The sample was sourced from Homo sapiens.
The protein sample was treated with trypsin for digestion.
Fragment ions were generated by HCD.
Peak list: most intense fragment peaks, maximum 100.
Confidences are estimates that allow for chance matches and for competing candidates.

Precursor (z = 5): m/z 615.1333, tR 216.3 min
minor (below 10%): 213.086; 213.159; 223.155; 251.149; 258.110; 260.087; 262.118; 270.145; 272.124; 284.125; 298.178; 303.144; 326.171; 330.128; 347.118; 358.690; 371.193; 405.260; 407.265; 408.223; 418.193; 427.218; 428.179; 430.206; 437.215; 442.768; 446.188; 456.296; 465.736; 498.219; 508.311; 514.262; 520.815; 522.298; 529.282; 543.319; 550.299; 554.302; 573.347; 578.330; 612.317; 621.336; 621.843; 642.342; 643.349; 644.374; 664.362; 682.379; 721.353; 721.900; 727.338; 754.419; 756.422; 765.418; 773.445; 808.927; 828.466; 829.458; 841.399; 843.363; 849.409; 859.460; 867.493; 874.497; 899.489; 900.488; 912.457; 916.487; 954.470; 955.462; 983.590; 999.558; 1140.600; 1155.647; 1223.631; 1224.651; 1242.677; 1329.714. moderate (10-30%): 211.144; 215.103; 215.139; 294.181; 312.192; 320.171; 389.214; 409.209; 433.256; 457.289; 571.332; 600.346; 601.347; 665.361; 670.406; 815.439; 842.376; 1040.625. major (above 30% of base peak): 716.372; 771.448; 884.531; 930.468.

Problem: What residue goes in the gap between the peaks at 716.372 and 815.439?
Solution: Peak-to-peak difference 99.067; matches valine (V), residue mass 99.068.

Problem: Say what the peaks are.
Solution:
y4	457.29
y5	571.33
y6	670.41
y7	771.45
y8	884.53
y8^2+	442.77
y9	983.59
y10	1040.63
y10^2+	520.82
y11	1155.65
y11^2+	578.33
y12	1242.68
y12^2+	621.84
y13	1329.71
y13^2+	665.36
y14^2+	721.90
y15^2+	765.42
y16^2+	808.93
y17^2+	859.46
y20^3+	682.38
b2	320.17
b3	433.26
b5	601.35
b6	716.37
b6^2+	358.69
b7	815.44
b7^2+	408.22
b8	930.47
b8^2+	465.74
b9^2+	514.26
b10	1140.60
b11^2+	621.34
y5-NH3	554.30
y7-NH3	754.42
y8-NH3	867.49
y12-H2O	1224.65
y15-H2O^2+	756.42
b2-NH3	303.14
b8-H2O	912.46
b11-H2O	1223.63
b11-H2O^2+	612.32
a3	405.26
a5	573.35
int(IP)	211.14
int(DP)	213.09
int(VL)	213.16
int(DV)	215.10
int(LT)	215.14
int(SDG)	260.09
int(DGV)	272.12
int(PAD)	284.13
int(PLT-H2O)	294.18
int(PLT)	312.19
int(DPL)	326.17
int(DVD)	330.13
int(SSDG)	347.12
int(DPLT)	427.22
int(PADVD)	498.22

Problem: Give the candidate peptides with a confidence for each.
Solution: YRIPADVDPLTITSSLSSDGVLTVNGPRK (confidence 0.99)